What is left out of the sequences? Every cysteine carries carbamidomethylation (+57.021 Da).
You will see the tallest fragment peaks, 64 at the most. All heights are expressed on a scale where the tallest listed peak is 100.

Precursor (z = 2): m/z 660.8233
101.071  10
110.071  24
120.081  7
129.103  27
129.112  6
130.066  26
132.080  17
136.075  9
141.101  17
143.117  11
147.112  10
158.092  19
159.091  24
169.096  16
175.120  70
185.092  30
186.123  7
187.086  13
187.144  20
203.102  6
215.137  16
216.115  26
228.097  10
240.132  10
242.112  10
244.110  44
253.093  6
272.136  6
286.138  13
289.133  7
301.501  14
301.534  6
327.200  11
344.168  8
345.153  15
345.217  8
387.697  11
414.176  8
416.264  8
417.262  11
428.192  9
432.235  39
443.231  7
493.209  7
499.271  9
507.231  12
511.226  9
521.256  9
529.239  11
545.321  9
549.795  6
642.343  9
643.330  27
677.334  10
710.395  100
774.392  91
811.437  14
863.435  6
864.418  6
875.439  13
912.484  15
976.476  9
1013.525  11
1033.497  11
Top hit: GWTTTPAVAM[Oxidation]NR - very strong, 99%
Modifications: oxidation on M10; Theoretical neutral mass: 1319.6292 Da; Share of listed intensity explained: 40%; Bond coverage: 7 of 11; Source protein: DUF4191 domain-containing protein (OGH68_09685, A0ABY6I4H3); Protein positions: 109-120; Protein's organism: Streptomyces peucetius; Measured neutral mass: 1319.632 Da
Identified fragments:
101.071  10 ?
110.071  24 ?
120.081  7 ?
129.103  27 ?
129.112  6 imm R
130.066  26 ?
132.080  17 ?
136.075  9 ?
141.101  17 ?
143.117  11 ?
147.112  10 ?
158.092  19 y1-NH3+
159.091  24 imm W
169.096  16 ?
175.120  70 y1+
185.092  30 ?
186.123  7 ?
187.086  13 ?
187.144  20 ?
203.102  6 ?
215.137  16 ?
216.115  26 a2+
228.097  10 ?
240.132  10 ?
242.112  10 ?
244.110  44 b2+
253.093  6 ?
272.136  6 y2-NH3+
286.138  13 ?
289.133  7 ?
301.501  14 ?
301.534  6 ?
327.200  11 ?
344.168  8 ?
345.153  15 b3+
345.217  8 ?
387.697  11 y7++
414.176  8 ?
416.264  8 ?
417.262  11 ?
428.192  9 b4-H2O+
432.235  39 ?
443.231  7 y4-CH4SO+
493.209  7 ?
499.271  9 ?
507.231  12 y4+
511.226  9 ?
521.256  9 ?
529.239  11 b5-H2O+
545.321  9 ?
549.795  6 ?
642.343  9 ?
643.330  27 ?
677.334  10 y6+
710.395  100 ?
774.392  91 y7+
811.437  14 y8-CH4SO+
863.435  6 ?
864.418  6 ?
875.439  13 y8+
912.484  15 y9-CH4SO+
976.476  9 y9+
1013.525  11 y10-CH4SO+
1033.497  11 ?

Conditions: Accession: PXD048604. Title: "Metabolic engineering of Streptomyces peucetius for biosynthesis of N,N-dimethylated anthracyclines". The sample analysed here came from Streptomyces peucetius subsp. caesius. The proteins had been digested by trypsin. Precursors were fragmented using HCD; instrument: Q Exactive HF.